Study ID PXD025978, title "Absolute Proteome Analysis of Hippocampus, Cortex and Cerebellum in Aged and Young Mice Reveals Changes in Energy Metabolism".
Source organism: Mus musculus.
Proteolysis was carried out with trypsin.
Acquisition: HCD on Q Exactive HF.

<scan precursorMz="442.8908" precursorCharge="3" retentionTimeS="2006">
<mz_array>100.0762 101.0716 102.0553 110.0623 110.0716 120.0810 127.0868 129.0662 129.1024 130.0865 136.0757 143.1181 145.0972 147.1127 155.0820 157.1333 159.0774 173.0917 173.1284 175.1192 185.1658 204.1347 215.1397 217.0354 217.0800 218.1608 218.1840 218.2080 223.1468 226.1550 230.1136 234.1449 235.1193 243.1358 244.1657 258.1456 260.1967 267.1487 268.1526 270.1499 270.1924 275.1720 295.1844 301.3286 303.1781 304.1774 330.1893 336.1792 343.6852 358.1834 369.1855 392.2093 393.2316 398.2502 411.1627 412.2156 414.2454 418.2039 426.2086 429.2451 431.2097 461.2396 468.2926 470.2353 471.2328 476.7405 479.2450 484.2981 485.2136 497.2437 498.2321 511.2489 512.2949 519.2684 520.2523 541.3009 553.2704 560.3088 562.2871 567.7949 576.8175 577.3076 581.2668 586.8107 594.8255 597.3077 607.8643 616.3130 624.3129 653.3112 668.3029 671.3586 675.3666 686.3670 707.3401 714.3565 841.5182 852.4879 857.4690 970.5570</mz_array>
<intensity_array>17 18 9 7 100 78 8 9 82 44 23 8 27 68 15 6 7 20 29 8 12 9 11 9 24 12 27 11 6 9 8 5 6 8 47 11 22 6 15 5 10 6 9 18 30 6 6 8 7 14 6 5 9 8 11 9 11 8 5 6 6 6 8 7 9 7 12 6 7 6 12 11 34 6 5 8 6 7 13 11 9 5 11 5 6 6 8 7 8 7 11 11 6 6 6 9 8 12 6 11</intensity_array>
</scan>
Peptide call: RLQNFSYDQR
P(correct): 0.99
Bond coverage: 8 of 9; Precursor neutral mass: 1325.651 Da; Stretches of unproven order: R1-L2
Ions assigned: Q immonium (101.0716), F immonium (120.0810), b2-17(2+) (127.0868), Y immonium (136.0757), y1 (175.1192), b2 (270.1924), y2 (303.1781), b5(2+) (330.1893), b3 (398.2502), y3 (418.2039), a4 (484.2981), b4 (512.2949), y4 (581.2668), y5 (668.3029)